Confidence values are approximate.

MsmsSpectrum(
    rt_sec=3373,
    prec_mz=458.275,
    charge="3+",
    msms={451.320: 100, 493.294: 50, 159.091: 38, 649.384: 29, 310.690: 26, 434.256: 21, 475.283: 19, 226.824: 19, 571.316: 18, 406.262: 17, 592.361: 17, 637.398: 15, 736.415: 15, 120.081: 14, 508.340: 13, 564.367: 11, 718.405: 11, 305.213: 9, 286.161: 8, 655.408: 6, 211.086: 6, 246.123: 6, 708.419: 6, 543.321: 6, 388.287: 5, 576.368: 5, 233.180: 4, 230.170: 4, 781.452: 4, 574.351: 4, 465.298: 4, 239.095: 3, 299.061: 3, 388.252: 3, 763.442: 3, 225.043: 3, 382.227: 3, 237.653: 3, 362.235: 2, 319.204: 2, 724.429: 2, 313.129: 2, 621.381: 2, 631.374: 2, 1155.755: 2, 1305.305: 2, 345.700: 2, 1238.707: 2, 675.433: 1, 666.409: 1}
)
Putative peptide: (+304.21)-TSVGSWK(+304.21), probability 0.99
Formula: C50[13C]14H103N11[15N]4O17 | Calculated monoisotopic mass: 1371.8007 Da | Explained intensity: 70% | Bond coverage: 6 of 6 | Organism: Bdellovibrio bacteriovorus | Stretches of unproven order: none
Identified fragments: 159.091 (Imm-W), 305.213 (intact tag), 310.690 (y2-NH3^2+), 319.204 (y2^2+), 382.227 (y4-H2O^2+), 406.262 (b1), 451.320 (y1), 465.298 (a2), 475.283 (b2-H2O), 493.294 (b2), 564.367 (a3), 574.351 (b3-H2O), 592.361 (b3), 631.374 (b4-H2O), 637.398 (y2), 649.384 (b4), 708.419 (a5), 718.405 (b5-H2O), 724.429 (y3), 736.415 (b5), 763.442 (y4-H2O), 781.452 (y4)

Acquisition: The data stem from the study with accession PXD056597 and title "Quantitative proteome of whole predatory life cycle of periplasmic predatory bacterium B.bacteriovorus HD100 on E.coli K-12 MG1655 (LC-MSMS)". The sample was taken from Bdellovibrio bacteriovorus HD100. The sample: strain: HD100 and K-12 MG1655; material: cell pellet; genotype: wild type; medium: Ca/HEPES buffer. The peptides come from proteins digested with trypsin. The measurements were made on Orbitrap Fusion Lumos.